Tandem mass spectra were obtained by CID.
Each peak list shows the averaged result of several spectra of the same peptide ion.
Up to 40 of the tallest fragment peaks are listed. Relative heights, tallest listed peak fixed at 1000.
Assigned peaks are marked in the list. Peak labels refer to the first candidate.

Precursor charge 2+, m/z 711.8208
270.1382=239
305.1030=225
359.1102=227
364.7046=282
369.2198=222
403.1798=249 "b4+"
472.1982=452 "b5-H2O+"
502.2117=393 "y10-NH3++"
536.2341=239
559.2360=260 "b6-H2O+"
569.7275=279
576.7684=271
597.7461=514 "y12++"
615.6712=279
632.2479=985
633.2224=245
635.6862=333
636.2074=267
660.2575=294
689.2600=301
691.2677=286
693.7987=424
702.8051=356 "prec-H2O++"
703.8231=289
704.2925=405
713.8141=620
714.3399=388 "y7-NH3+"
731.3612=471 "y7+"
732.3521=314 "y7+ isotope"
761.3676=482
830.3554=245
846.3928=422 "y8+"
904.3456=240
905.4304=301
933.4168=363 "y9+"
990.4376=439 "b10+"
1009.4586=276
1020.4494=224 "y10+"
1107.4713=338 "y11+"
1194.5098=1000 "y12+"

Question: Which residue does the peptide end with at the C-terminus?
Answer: Lysine, i.e. K.

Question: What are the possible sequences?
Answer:
* DLSSSSDGLQNDGK (99%)

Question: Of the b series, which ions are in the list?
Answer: b4 and b10.

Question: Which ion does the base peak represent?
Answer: The ion y12+ accounts for m/z 1194.5098: the last 12 residues (SSSSDGLQNDGK), charge 1+.

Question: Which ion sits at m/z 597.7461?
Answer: m/z 597.7461 is labelled y12++, which refers to the last 12 residues (SSSSDGLQNDGK), charge 2+.

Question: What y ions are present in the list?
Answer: y7, y8, y9, y10, y11 and y12.